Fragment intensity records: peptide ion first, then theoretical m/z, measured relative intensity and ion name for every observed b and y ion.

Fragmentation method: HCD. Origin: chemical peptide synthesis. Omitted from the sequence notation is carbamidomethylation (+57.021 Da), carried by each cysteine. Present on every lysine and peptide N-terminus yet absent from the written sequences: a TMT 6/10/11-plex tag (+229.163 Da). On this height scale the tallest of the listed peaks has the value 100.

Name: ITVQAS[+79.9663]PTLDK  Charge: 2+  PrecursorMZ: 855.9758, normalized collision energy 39
  343.254(45) "b1"
  376.276(100) "y1"
  444.302(48) "b2"
  491.303(19) "y2"
  543.370(26) "b3"
  604.387(11) "y3"
  671.429(30) "b4"
  705.434(4) "y4"
  742.466(10) "b5"
  802.487(31) "y5"

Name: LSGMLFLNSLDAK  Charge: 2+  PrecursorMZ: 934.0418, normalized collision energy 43
  343.254(52) "b1"
  376.276(40) "y1"
  430.286(27) "b2"
  447.313(100) "y2"
  487.308(42) "b3"
  562.340(16) "y3"
  618.348(60) "b4"
  675.424(6) "y4"
  731.432(41) "b5"
  762.456(9) "y5"
  876.499(9) "y6"
  878.501(25) "b6"
  989.583(5) "y7"
  991.585(7) "b7"
  1105.628(6) "b8"
  1136.651(4) "y8"
  1192.660(2) "b9"
  1249.735(1) "y9"
  1420.771(2) "b11"

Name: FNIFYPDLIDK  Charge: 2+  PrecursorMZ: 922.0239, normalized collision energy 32
  376.276(100) "y1"
  377.239(28) "b1"
  465.279(1) "y6 2+"
  491.282(60) "b2"
  604.366(62) "b3"
  717.471(43) "y4"
  751.434(72) "b4"
  832.498(6) "y5"
  914.497(66) "b5"
  929.551(82) "y6"
  1092.614(27) "y7"
  1126.577(22) "b7"
  1239.682(32) "y8"
  1352.766(11) "y9"
  1466.809(10) "y10"
  1467.772(20) "b10"

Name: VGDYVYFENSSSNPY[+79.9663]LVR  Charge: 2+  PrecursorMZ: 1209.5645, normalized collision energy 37
  175.119(30) "y1"
  274.187(6) "y2"
  329.239(22) "b1"
  386.260(9) "b2"
  387.271(5) "y3"
  501.287(100) "b3"
  664.350(37) "b4"
  727.354(25) "y5"
  763.419(34) "b5"
  841.397(6) "y6"
  926.482(21) "b6"
  928.429(6) "y7"
  1015.461(5) "y8"
  1073.551(10) "b7"
  1102.493(6) "y9"
  1202.593(10) "b8"
  1216.536(7) "y10"
  1316.636(5) "b9"
  1345.578(2) "y11"
  1403.668(2) "b10"
  1492.647(5) "y12"
  1577.732(1) "b12"
  1655.710(6) "y13"
  1691.775(4) "b13"
  1917.842(5) "y15"

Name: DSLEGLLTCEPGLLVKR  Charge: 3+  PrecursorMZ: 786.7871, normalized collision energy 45
  175.119(28) "y1"
  345.197(35) "b1"
  372.768(2) "y4 2+"
  432.229(32) "b2"
  506.347(32) "y7 2+"
  532.377(5) "y2"
  545.313(29) "b3"
  631.445(4) "y3"
  650.884(3) "y9 2+"
  674.356(32) "b4"
  701.408(2) "y10 2+"
  731.377(100) "b5"
  744.529(5) "y4"
  757.950(2) "y11 2+"
  844.461(46) "b6"
  914.635(7) "y6"
  957.545(11) "b7"
  1011.688(33) "y7"
  1058.593(4) "b8"
  1140.730(3) "y8"
  1300.761(5) "y9"
  1347.666(3) "b10"
  1401.809(4) "y10"
  1514.893(2) "y11"

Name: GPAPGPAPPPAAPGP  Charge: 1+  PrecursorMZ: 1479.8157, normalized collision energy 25
  455.282(6) "b3"
  606.325(5) "y7"
  609.356(6) "b5"
  703.377(100) "y8"
  777.446(79) "b7"
  874.498(13) "b8"
  1025.542(54) "y12"
  1139.641(23) "b11"
  1193.631(15) "y14"
  1210.678(95) "b12"
  1364.752(10) "b14"